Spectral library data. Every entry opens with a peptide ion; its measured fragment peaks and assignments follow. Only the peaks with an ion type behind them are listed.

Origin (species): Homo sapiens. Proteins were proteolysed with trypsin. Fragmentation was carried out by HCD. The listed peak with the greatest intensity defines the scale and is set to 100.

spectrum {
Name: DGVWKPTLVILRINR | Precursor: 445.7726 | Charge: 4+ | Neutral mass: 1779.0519
145.061(4.6) a2
159.092(15.7) immonium W
171.113(1.8) int PT-28
173.056(6.0) b2
175.119(3.8) y1
181.097(1.9) int PT-18
199.108(1.7) int PT
244.129(3.2) a3
272.125(2.5) b3
294.181(1.7) int PTL-18
312.192(1.9) int PTL
315.182(4.9) int WK
336.219(4.0) y5^2
392.761(13.1) y6^2
398.928(1.6) y10^3
402.247(1.9) y3
441.626(2.9) y11^3
442.295(21.7) y7^2
498.839(10.1) y8^2
503.652(3.2) y12^3
541.317(1.7) y4-17
549.362(6.5) y9^2
555.683(2.0) y14^3
588.883(7.8) y10-18^2
589.380(8.7) y10-17^2
597.888(100.0) y10^2
654.407(4.5) y5-17
661.934(7.5) y11^2
754.976(1.5) y12^2
755.475(1.5) y12^2 isotope
866.560(2.0) y7-17
}
Conf.: 0.99